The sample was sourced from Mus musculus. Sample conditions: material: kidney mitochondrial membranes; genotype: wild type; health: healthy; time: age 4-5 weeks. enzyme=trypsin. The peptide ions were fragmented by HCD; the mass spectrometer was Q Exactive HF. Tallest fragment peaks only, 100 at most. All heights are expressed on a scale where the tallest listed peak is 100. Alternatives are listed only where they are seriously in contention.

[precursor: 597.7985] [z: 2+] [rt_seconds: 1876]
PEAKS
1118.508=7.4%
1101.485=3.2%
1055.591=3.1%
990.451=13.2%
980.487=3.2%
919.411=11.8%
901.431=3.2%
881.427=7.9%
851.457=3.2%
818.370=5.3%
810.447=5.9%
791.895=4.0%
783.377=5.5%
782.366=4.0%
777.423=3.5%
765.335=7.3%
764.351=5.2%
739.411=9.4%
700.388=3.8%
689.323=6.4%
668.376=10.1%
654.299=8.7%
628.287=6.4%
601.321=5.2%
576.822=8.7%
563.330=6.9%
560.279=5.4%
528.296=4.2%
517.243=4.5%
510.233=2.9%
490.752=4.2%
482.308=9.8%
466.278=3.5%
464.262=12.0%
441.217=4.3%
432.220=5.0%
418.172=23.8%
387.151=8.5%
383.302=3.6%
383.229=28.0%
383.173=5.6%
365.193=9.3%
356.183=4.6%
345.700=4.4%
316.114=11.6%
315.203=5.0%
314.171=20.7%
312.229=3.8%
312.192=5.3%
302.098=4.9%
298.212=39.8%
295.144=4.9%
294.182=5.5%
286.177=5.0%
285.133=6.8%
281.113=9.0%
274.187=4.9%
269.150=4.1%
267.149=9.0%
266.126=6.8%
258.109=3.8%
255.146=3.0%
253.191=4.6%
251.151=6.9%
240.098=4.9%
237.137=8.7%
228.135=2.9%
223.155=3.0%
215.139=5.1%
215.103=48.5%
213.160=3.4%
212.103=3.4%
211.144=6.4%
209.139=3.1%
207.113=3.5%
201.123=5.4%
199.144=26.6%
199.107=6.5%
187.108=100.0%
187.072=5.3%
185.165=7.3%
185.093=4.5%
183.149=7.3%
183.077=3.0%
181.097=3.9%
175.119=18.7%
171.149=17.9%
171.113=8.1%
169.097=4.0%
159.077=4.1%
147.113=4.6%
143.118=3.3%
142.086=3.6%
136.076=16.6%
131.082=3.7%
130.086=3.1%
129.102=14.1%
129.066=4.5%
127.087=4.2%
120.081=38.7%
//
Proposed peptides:
#1 DVVVQHVHFD, 99%
Chemical formula: C54H79N15O16 | Intensity explained: 41% | Protein match: Sorting and assembly machinery component 50 homolog (Samm50, Q8BGH2) | Taxon: Mus musculus | Cleavage: one end was not made by the enzyme
Assignments: 120.081 is immonium F, 187.108 is a_2, 215.103 is b_2, 281.113 is y_2, 286.177 is a_3, 298.212 is internal VVV, 314.171 is b_3, 365.193 is internal VQH, 383.173 is y_6-NH3++, 418.172 is y_3, 441.217 is y_7++, 464.262 is internal VVQH, 490.752 is y_8++, 517.243 is y_4, 654.299 is y_5, 764.351 is y_6-H2O, 765.335 is y_6-NH3, 777.423 is b_7, 782.366 is y_6, 881.427 is y_7, 980.487 is y_8